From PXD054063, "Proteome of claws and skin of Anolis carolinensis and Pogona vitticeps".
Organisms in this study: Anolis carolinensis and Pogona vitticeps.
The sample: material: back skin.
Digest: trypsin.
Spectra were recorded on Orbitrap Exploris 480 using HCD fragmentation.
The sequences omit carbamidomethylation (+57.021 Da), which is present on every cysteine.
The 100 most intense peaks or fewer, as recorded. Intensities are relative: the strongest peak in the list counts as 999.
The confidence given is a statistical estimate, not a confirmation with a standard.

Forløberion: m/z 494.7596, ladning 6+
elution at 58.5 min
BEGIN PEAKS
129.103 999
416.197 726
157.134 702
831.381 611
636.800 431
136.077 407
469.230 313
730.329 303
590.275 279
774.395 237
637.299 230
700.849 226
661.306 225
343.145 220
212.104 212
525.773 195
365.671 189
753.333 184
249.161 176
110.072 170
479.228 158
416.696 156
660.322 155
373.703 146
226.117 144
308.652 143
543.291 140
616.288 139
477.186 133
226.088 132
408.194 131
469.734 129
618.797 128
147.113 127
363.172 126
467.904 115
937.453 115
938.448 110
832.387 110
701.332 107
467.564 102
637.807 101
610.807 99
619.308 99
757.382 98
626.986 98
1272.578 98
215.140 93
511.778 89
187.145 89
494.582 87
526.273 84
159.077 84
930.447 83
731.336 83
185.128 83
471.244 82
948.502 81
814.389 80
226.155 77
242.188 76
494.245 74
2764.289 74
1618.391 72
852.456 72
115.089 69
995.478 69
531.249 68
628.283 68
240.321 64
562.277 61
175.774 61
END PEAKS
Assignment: ALSDHHIYLEGTLLKPNMVTGGHACTK
Confidence: good
Could also be: -
Mods: only the fixed ones | Molecular formula: C129H207N37O39S2 | Error: +11.7 ppm | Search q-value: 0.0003 | Species: Pogona vitticeps | Precursor neutral mass: 2962.514 Da | Order taken from the database: A1-L2, S3-H6, E10-G11, T12-L13, P16-N17, C25-T26
Fragment annotation:
y(1) +K: 147.113
y(3) +CT: 408.194
y(4) +A: 479.228
y(5) +H: 616.288
y(5)^2+: 308.652
y(7) +GG: 730.329
y(7)^2+: 365.671
y(8) +T: 831.381
y(8)^2+: 416.197
y(9) +V: 930.447
y(10)^2+ +M: 531.249
y(12) +PN: 1272.578
y(12)^2+: 636.800
y(13)^2+ +K: 700.849
y(13)^3+: 467.564
y(14)^2+ +L: 757.382
b(2) +AL: 185.128
b(6): 661.306
b(7) +I: 774.395
b(8) +Y: 937.453
b(8)^2+: 469.230
b(9)^2+ +L: 525.773
b(11)^2+ +EG: 618.797
y(1)-H2O: 129.103
y(12)-NH3^2+: 628.283
b(12)-H2O^2+: 660.322
a(2): 157.134
int(GT): 159.077
int(TL-CO): 187.145
int(PN): 212.104
int(TL): 215.140
int(KP): 226.155
int(LK): 242.188
int(PNM): 343.145
int(SDHH): 477.186
Imm-H: 110.072
Imm-Y: 136.077
y(8)^2+ 13C: 416.696
b(8)^2+ 13C: 469.734
b(9)^2+ 13C: 526.273
y(12)^2+ 13C: 637.299
y(12)^2+ 13C2: 637.807
y(7) 13C: 731.336
y(8) 13C: 832.387